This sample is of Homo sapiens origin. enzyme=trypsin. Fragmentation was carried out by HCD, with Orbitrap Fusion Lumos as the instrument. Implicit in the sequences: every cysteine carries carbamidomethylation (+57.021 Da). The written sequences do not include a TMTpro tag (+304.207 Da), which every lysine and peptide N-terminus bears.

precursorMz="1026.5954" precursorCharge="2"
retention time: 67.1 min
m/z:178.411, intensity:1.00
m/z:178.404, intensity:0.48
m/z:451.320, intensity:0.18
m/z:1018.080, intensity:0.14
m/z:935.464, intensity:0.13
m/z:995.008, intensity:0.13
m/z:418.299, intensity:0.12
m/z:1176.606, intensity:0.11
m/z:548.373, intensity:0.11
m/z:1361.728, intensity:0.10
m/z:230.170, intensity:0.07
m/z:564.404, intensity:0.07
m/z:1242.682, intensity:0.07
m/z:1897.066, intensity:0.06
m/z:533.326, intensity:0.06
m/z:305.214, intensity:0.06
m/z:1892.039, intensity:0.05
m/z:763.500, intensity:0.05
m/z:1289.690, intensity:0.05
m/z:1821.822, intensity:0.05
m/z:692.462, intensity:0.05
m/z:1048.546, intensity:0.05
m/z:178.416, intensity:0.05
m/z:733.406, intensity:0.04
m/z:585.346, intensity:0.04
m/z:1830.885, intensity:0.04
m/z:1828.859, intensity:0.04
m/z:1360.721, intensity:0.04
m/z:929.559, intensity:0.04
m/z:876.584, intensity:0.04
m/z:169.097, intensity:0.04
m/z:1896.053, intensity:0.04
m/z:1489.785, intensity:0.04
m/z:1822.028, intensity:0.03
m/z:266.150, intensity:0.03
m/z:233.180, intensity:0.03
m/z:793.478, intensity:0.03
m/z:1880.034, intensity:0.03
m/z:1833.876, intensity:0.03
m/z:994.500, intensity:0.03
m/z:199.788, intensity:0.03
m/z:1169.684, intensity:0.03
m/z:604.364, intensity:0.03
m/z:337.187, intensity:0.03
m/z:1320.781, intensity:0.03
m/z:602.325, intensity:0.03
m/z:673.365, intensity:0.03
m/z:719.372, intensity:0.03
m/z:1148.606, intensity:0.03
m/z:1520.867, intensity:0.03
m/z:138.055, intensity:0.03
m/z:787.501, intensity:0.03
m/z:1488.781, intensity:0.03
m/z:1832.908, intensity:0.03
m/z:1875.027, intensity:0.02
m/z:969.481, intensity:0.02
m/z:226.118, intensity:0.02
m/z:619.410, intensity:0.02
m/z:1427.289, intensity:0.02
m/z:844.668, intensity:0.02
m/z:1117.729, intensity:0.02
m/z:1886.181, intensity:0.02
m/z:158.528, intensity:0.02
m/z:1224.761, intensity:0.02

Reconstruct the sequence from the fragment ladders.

Precursor record: m/z 1026.5954 | charge 2+ | neutral mass 2051.176 Da.

y ladder, read from the C-terminal end, beginning with water plus a proton (19.018):
y1 451.320: +432.302 = K(+304.21)
y2 564.404: +113.084 = L/I
y3 692.462: +128.058 = Q
y4 763.500: +71.038 = A
y5 876.584: +113.084 = L/I
y7 1117.729: +241.145 = a gap consistent with L/I + Q
MH+ minus the last y ion: 934.45 = unidentified residues

b fragments, read from the N-terminus, starting with one proton (1.007):
b1 418.299: +417.292 = L/I with the terminal +304.21
b2 533.326: +115.027 = D
b3 604.364: +71.038 = A
b4 733.406: +129.042 = E
b6 935.464: +202.058 = a gap consistent with A + M, or D + S
b7 1048.546: +113.082 = L/I
b8 1176.606: +128.060 = Q
b9 1289.690: +113.084 = L/I
b10 1360.721: +71.031 = A
b11 1488.781: +128.060 = Q
Remaining mass between the last b ion and MH+ - H2O: 545.39 = a gap consistent with K(+304.21) + L/I

Together the steps give LDAE{202.058}LQLAQLK, with each open stretch written as its mass. L is written for L/I.

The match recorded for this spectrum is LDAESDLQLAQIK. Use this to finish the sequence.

SD accounts for the 202.058 gap (calc. 202.059).
The peptide's calculated mass is 2051.176 Da.

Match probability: 99%
Peak assignments: 451.320 = y1, 564.404 = y2, 692.462 = y3, 763.500 = y4, 876.584 = y5, 1117.729 = y7, 418.299 = b1, 533.326 = b2, 604.364 = b3, 733.406 = b4, 935.464 = b6, 1048.546 = b7, 1176.606 = b8, 1289.690 = b9, 1360.721 = b10, 1488.781 = b11, 1148.606 = a8, 1018.080 = parent-NH3^2, 305.214 = intact tag, 1489.785 = b11+i